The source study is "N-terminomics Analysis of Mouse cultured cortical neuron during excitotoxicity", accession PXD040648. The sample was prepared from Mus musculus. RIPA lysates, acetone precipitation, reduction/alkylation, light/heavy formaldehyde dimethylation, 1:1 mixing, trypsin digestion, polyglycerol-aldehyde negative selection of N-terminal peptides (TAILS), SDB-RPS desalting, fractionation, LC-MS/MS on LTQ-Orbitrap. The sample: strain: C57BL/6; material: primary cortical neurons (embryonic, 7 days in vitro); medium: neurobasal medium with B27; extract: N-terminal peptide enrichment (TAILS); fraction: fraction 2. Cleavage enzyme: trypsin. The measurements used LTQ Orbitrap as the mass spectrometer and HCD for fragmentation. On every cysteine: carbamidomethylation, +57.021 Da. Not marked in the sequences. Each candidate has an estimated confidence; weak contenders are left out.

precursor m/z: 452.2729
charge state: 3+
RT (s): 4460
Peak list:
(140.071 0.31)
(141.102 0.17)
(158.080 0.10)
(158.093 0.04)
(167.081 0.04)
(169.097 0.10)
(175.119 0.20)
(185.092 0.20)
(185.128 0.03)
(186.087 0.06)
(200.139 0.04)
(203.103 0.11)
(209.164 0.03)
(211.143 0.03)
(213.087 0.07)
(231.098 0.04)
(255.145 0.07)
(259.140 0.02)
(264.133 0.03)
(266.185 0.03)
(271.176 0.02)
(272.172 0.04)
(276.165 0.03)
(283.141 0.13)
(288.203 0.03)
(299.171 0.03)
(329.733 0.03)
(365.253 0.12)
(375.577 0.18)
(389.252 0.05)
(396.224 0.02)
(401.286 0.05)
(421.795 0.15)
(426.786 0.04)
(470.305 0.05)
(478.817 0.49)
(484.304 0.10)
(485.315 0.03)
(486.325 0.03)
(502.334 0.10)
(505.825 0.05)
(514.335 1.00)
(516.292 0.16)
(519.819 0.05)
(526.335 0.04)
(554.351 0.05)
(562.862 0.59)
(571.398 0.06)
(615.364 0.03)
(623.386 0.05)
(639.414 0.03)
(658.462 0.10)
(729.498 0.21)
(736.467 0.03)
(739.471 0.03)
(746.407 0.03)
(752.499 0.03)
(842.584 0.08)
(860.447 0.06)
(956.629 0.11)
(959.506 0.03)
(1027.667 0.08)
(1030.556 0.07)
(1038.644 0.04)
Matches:
1. ETPANLAK[Dimethyl]LLTR (45%)
2. ETPANLAK[Dimethyl]ILTR (45%)
The sequence fits with Ile and with Leu.
Measured neutral mass: 1353.797 Da
Peak labels (top candidate): {"175.119": "y1", "276.165": "y2", "389.252": "y3", "502.334": "y4", "658.462": "y5", "329.733": "y5^2", "729.498": "y6", "365.253": "y6^2", "842.584": "y7", "421.795": "y7^2", "956.629": "y8", "478.817": "y8^2", "1027.667": "y9", "514.335": "y9^2", "562.862": "y10^2", "375.577": "y10^3", "231.098": "b2", "158.093": "y1-17", "259.140": "y2-17", "470.305": "y8-17^2", "505.825": "y9-17^2", "554.351": "y10-17^2", "213.087": "b2-18", "203.103": "a2", "141.102": "int. PA-28", "169.097": "int. PA", "185.128": "int. LA", "186.087": "int. AN", "283.141": "int. PAN", "299.171": "int. ANL", "396.224": "int. PANL", "623.386": "int. PANLAK[Dimethyl]"}